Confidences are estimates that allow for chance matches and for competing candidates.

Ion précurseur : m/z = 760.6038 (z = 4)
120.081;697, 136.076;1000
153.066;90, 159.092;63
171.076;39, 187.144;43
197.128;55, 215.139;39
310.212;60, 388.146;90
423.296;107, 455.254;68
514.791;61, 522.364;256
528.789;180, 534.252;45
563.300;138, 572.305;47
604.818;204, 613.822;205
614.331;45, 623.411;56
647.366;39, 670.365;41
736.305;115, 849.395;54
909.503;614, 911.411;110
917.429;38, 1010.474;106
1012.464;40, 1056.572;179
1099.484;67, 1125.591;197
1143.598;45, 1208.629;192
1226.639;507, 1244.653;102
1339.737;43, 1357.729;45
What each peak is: immonium Y 136.076 | immonium W 159.092 | internal DGTN 388.146 | y5 534.252 | y7 736.305 | y8 849.395 | b8 911.411 | b9 1010.474 | y9 1012.464 | y10 1099.484
Rank 1: LIHSSDEEVLTDAC(+57.02)WALSYLSDGTNDK
Chance of being right: 90%
Formula: C130H199N33O49S
Species: Marchantia polymorpha
Order not fixed by the main ion series: L1-E8, L10-L17, S21-D22, G23-K27

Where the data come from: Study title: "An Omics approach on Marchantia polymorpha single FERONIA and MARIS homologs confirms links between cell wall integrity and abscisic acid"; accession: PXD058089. organism=Marchantia polymorpha. Experimental condition: run type: fraction series; material: thallus with rhizoids; pooled conditions: Tak-1, Tak-2, Mpfer-1, Mpmri-1; extract: strong cation exchange fractionation; fraction: SCX fraction 8. The protein sample was treated with trypsin for digestion. Spectra from Q Exactive Plus, fragmentation method HCD.